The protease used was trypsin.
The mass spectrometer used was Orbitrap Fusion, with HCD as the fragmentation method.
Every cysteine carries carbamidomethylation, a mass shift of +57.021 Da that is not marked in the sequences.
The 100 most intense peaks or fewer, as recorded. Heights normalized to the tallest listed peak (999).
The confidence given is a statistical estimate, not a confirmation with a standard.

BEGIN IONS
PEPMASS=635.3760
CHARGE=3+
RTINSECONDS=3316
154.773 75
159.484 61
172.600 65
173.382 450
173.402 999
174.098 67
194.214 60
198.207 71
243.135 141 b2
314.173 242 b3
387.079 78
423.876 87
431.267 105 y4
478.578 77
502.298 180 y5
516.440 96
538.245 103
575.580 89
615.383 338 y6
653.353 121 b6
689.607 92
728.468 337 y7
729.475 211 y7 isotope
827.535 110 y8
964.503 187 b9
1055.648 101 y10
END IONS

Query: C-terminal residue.
It is lysine (K).

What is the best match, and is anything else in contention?
LEALPEPVDLVIIAVNAK
Posterior probability: 99%